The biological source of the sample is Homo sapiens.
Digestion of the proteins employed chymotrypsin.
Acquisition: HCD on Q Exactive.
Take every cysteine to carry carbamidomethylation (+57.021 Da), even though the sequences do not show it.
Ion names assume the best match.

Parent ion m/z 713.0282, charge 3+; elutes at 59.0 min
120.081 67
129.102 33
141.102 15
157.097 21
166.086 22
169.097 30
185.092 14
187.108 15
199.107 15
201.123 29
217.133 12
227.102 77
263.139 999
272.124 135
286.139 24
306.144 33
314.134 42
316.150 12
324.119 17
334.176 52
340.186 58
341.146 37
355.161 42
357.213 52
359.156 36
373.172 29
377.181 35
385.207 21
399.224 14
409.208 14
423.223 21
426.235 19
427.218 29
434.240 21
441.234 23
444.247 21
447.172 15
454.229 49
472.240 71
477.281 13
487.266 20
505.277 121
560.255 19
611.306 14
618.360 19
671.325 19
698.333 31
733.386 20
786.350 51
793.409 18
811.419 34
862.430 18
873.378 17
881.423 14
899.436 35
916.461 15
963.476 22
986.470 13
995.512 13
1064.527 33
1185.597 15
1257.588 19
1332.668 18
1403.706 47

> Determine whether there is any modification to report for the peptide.
No modifications to list.

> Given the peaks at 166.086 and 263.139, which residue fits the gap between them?
The gap equals 97.053 and corresponds to proline (P), which has a residue mass of 97.053.

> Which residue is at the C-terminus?
Phenylalanine, F.

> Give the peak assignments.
{"166.086": "y1 +F", "263.139": "y2 +P", "334.176": "y3 +A", "995.512": "y9", "157.097": "b2 +VG", "272.124": "b3 +D", "385.207": "b4 +L", "472.240": "b5 +S", "698.333": "b7 +PE", "811.419": "b8 +I", "1257.588": "b12", "454.229": "b5-H2O", "129.102": "a2", "357.213": "a4", "444.247": "a5", "141.102": "int. AP-CO", "169.097": "int. AP", "185.092": "int. SP", "199.107": "int. PE-CO", "201.123": "int. LS", "227.102": "int. PE", "286.139": "int. GDL", "306.144": "int. SAF", "314.134": "int. SPE", "316.150": "int. DLS", "340.186": "int. PEI", "373.172": "int. GDLS", "377.181": "int. SAFA", "427.218": "int. LSPE", "434.240": "int. KSAF", "441.234": "int. PEIT", "447.172": "int. TTED", "671.325": "int. PEITTE", "120.081": "immonium F"}

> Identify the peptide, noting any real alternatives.
- VGDLSPEITTEDIKSAFAPF (prob. 0.99)